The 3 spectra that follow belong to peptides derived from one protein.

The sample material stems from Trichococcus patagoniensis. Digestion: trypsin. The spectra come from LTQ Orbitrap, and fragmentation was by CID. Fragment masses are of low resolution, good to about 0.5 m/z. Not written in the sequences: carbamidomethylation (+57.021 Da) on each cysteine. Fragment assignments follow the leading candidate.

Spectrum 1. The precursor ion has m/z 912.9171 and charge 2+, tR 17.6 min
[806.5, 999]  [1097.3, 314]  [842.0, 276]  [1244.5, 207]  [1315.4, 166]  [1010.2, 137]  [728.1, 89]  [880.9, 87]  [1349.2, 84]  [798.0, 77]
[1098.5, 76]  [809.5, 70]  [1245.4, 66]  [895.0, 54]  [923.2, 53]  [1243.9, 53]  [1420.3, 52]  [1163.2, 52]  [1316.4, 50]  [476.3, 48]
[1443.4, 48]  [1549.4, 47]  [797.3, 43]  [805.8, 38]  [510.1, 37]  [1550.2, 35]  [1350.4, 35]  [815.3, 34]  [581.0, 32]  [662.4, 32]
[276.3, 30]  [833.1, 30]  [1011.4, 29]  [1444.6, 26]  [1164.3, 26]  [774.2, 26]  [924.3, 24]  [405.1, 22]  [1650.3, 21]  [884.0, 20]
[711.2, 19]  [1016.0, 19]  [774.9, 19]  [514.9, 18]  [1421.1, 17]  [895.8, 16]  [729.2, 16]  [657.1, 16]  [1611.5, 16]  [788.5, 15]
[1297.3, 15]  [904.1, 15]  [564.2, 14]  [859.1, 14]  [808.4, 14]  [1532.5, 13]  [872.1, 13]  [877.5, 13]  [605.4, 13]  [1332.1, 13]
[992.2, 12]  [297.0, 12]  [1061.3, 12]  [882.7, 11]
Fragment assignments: 405.1 is y3 +ETR; 476.3 is y4 +A; 923.2 is y8; 1010.2 is y9 +S; 1097.3 is y10 +S; 1244.5 is y11 +F; 1315.4 is y12 +A; 1443.4 is y13 +Q; 806.5 is y15(2+) +PA; 842.0 is y16(2+) +A; 510.1 is b6; 581.0 is b7 +A; 728.1 is b8 +F; 815.3 is b9 +S; 1163.2 is b12 +SNM[Oxidation]; 1349.2 is b14 +GE; 1420.3 is b15 +A; 1549.4 is b16 +E; 1650.3 is b17 +T; 797.3 is b9-H2O; 729.2 is b8 iso1; 924.3 is y8 iso1; 1011.4 is y9 iso1; 1098.5 is y10 iso1; 1164.3 is b12 iso1; 1245.4 is y11 iso1; 1316.4 is y12 iso1; 1421.1 is b15 iso1; 1444.6 is y13 iso1; 1550.2 is b16 iso1
Candidates, best first:
* AAAPAQAFSSNM[Oxidation]GEAETR | 99%

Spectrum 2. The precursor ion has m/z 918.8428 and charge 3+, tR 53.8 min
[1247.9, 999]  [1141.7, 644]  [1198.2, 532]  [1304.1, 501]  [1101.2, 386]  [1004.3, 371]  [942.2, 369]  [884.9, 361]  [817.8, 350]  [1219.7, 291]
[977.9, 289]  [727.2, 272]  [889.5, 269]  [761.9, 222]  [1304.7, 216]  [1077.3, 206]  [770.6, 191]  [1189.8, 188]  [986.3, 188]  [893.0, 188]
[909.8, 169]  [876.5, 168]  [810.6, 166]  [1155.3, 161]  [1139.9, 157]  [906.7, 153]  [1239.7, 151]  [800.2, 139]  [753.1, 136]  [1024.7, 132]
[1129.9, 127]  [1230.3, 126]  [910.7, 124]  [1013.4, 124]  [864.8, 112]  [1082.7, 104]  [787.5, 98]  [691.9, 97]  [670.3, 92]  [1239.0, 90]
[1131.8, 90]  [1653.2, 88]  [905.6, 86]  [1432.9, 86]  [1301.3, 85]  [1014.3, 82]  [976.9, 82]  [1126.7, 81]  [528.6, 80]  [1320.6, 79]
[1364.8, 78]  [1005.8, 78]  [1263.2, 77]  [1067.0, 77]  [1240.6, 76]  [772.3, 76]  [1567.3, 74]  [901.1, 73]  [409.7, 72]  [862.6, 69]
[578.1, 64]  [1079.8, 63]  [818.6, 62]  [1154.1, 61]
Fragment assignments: 986.3 is y9; 1101.2 is y10 +D; 1301.3 is y12 +SI; 905.6 is y17(2+); 578.1 is b11(2+); 691.9 is b13(2+) +LN; 727.2 is b14(2+) +A; 770.6 is b15(2+) +S; 884.9 is b17(2+) +ID; 942.2 is b18(2+) +D; 977.9 is b19(2+) +A; 1013.4 is b20(2+) +A; 1077.3 is b21(2+) +Q; 1141.7 is b22(2+) +E; 1198.2 is b23(2+) +I; 1247.9 is b24(2+) +V; 1304.7 is b25(2+) +L; 761.9 is b15-H2O(2+); 1004.3 is b20-H2O(2+); 1239.0 is b24-H2O(2+); 800.2 is y7 or y15(2+)
Candidates, best first:
* ALAATVRDFPILNASIDDAAQEIVLK | 99%

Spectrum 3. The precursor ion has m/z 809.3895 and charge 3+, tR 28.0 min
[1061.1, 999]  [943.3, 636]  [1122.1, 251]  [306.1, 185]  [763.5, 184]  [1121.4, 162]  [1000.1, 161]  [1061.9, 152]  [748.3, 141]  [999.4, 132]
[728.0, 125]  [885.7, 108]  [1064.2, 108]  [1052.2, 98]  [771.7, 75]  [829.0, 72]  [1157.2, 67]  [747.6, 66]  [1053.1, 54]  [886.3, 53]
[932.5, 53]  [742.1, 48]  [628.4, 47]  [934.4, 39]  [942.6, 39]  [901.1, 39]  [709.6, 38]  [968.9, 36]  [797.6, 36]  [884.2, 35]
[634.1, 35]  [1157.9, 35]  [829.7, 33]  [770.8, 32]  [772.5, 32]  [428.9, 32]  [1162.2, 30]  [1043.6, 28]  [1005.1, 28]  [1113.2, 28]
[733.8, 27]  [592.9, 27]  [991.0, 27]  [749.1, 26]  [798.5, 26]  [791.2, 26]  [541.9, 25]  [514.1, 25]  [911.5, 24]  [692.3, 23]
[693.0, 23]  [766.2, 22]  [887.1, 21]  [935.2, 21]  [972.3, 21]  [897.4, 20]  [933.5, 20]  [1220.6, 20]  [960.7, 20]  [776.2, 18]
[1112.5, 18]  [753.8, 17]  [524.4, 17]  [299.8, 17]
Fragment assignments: 306.1 is y2 +MR; 634.1 is y6; 592.9 is y11(2+); 692.3 is y13(2+) +QA; 728.0 is y14(2+) +A; 763.5 is y15(2+) +A; 829.0 is y16(2+) +M; 885.7 is y17(2+) +N; 943.3 is y18(2+) +N; 999.4 is y19(2+) +I; 1064.2 is y20(2+) +E; 1121.4 is y21(2+) +D; 1157.2 is y22(2+) +A; 972.3 is b9; 1043.6 is b10 +A; 1061.1 is b21(2+); 1052.2 is b21-H2O(2+); 748.3 is y21(3+) or b14(2+)
Candidates, best first:
* IADEINNMAAQAHDGKLAAADMR | 99%

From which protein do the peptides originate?
Dihydrolipoamide acetyltransferase component of pyruvate dehydrogenase complex (C8U37_101219, A0A2T5IRD0).

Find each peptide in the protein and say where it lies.
AAAPAQAFSSNMGEAETR (301-318), ALAATVRDFPILNASIDDAAQEIVLK (380-405), IADEINNMAAQAHDGKLAAADMR (436-458).

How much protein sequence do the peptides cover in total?
Residue count: 67 covered of 547 total (12%).